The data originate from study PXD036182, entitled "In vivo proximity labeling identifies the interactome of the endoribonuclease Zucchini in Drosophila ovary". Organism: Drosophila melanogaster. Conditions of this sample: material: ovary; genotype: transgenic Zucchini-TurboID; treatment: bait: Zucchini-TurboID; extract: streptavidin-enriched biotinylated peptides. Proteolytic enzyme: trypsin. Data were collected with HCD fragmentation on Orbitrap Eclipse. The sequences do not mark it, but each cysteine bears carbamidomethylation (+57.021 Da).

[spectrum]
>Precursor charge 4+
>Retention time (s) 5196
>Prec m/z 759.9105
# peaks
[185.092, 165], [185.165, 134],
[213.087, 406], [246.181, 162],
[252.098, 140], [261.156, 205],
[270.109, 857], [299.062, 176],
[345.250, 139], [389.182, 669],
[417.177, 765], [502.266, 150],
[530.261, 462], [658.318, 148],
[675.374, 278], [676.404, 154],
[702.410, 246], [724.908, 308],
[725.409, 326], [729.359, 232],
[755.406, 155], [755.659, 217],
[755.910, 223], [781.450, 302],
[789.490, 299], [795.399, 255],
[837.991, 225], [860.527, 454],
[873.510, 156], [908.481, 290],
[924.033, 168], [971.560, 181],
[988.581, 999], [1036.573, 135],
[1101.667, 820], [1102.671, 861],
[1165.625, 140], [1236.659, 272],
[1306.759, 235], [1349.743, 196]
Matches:
* QAFEKVGEATETALIVLAEKLNSFSVNK - 0.90
Modified residues: none | Formula: C136H222N34O44 | Calculated mass: 3035.6179 Da | Precursor mass error: -1.7 ppm | Matched intensity: 32% | From protein: Calcium-transporting ATPase sarcoplasmic/endoplasmic reticulum type (SERCA, P22700) | Location: 432-459 | Neutral mass: 3035.613 Da
Peak labels: 261.156 -> y2, 675.374 -> y12(2+), 724.908 -> y13(2+), 725.409 -> y13(2+) isotope, 729.359 -> b14-H2O(2+), 755.406 -> prec-H2O(4+), 755.659 -> prec-NH3(4+), 755.910 -> prec-NH3(4+) isotope, 781.450 -> y14(2+), 795.399 -> y7, 837.991 -> y15(2+), 873.510 -> y16(2+), 908.481 -> y8, 924.033 -> y17(2+), 1036.573 -> y9, 1165.625 -> y10, 1236.659 -> y11, 1349.743 -> y12
Probably mixed in: DPGFIQALMTVVVK, charge 2, m/z 759.42; its peaks: 213.087 -> b2, 246.181 -> y2, 270.109 -> b3, 345.250 -> y3, 417.177 -> b4, 530.261 -> b5, 658.318 -> b6, 676.404 -> y6, 789.490 -> y7, 860.527 -> y8, 988.581 -> y9, 1101.667 -> y10